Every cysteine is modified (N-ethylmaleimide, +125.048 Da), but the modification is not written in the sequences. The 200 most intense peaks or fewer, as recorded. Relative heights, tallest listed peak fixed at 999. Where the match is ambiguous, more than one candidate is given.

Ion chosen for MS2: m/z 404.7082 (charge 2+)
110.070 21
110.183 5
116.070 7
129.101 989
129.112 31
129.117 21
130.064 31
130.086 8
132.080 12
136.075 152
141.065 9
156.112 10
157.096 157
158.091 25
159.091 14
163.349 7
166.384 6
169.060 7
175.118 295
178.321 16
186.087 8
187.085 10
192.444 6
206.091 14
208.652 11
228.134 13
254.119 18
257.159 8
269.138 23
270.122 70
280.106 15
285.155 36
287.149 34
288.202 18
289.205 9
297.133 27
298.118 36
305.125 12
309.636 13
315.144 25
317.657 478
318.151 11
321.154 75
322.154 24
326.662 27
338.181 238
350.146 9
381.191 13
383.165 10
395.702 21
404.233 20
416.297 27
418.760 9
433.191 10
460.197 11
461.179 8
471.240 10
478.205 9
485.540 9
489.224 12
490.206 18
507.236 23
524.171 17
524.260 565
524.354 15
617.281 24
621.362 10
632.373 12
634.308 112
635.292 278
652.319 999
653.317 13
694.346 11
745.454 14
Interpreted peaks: 175.118 is y1 +R, 338.181 is y2 +Y, 524.260 is y3 +W, 652.319 is y5 +AG, 326.662 is y5++, 157.096 is b2 +VG, 228.134 is b3 +A, 285.155 is b4 +G, 471.240 is b5 +W, 158.091 is y1-NH3, 321.154 is y2-NH3, 507.236 is y3-NH3, 635.292 is y5-NH3, 318.151 is y5-NH3++, 129.101 is a2, 257.159 is a4, 395.702 is precursor-H2O++, 186.087 is internal GAG, 315.144 is internal AGW, 322.154 is internal WY-CO, 350.146 is internal WY, 478.205 is internal AGWY, 129.112 is imm(R), 136.075 is imm(Y), 159.091 is imm(W), 653.317 is y5 13C
Best match: VGAGWYR
Assignment confidence: 95%
Other candidates: none close
Mods: none | Theoretical neutral mass: 807.4028 Da | Matched intensity: 75% | Cleavages seen: 5 of 6 | Observed mass: 807.402 Da | Peptide ends: one end was not made by the enzyme | Stretches of unproven order: V1-G2

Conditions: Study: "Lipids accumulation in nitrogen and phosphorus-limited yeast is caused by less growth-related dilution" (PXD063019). Species listed for the study: Yarrowia lipolytica and Rhodotorula toruloides. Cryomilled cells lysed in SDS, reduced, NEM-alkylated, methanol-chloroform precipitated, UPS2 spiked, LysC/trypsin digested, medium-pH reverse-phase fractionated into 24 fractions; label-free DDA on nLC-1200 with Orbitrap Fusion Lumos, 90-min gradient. Recorded for this sample: strain: IFO0880; material: cells; method: label-free data-dependent acquisition, Orbitrap Fusion Lumos. The proteins underwent trypsin digestion. Fragmentation by HCD.